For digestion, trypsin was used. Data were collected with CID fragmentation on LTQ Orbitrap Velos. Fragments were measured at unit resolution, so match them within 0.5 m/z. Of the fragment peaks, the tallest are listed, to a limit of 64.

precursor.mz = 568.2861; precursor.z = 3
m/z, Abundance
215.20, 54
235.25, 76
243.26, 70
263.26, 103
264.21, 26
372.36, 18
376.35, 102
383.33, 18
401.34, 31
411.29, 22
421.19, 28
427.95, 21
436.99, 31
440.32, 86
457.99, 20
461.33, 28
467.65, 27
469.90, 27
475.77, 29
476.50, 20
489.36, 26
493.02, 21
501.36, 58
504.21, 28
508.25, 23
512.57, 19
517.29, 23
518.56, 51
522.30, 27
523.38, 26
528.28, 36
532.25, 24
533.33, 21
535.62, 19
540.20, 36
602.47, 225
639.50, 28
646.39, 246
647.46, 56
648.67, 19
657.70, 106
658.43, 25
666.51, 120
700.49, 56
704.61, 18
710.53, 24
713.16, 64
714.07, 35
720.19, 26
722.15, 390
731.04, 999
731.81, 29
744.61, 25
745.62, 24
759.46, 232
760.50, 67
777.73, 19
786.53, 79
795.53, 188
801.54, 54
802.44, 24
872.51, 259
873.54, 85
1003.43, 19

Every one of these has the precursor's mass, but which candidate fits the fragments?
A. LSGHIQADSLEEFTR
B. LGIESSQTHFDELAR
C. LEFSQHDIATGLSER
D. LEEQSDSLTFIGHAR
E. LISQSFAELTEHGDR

Option D. A count of matched b and y ions gives 4 for A, 3 for B, 6 for C, 14 for D and 2 for E.

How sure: 0.99
Fragment matches: a_2 (215.20) | b_2 (243.26) | b_3 (372.36) | y_3 (383.33) | y_7²⁺ (401.34) | y_4 (440.32) | y_8²⁺ (457.99) | y_9²⁺ (501.36) | y_11²⁺ (602.47) | y_12-H2O²⁺ (657.70) | y_12²⁺ (666.51) | y_6 (700.49) | y_13-H2O²⁺ (722.15) | y_13²⁺ (731.04) | y_14²⁺ (795.53) | y_7 (801.54) | y_7 isotope (802.44)